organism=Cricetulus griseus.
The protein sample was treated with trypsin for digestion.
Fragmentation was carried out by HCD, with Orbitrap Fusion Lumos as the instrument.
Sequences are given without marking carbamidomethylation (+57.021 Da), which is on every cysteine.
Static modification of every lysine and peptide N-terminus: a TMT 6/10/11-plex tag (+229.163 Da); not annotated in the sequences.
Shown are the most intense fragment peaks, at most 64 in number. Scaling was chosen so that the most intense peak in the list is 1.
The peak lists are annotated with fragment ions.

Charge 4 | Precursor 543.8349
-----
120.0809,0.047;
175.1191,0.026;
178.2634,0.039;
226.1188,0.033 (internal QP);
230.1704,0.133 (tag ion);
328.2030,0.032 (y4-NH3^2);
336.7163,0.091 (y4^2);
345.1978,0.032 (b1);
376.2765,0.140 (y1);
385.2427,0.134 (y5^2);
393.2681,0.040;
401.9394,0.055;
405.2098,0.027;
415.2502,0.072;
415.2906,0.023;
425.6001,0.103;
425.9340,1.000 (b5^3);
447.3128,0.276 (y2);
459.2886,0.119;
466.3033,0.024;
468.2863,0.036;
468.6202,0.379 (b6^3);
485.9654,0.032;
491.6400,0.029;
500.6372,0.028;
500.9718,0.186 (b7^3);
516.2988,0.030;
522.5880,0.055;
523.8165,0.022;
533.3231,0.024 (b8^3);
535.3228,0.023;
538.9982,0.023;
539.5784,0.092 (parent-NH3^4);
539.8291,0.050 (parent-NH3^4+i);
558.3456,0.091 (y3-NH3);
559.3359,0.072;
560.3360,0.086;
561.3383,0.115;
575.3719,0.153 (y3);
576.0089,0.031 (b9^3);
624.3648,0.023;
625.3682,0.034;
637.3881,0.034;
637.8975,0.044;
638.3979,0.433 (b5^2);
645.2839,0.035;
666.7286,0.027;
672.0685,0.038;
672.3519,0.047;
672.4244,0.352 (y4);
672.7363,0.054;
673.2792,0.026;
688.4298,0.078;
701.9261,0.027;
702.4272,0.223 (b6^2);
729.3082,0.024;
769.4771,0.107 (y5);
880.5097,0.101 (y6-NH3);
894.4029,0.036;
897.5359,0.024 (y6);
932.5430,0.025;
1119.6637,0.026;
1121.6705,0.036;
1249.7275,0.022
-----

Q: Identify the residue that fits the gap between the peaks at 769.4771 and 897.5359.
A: The gap amounts to 128.0588; the matching residue is glutamine (Q) at residue mass 128.0586.

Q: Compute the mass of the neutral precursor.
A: In daltons, 2171.310, from (m/z − 1.00728) × 4.

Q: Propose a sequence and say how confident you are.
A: DKKTDQPPQAK (confident, 99%)

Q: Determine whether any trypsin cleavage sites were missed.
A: 2, after K2 and K3.

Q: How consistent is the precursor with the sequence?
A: Referenced to the computed m/z of 543.8344, the error is +0.9 ppm.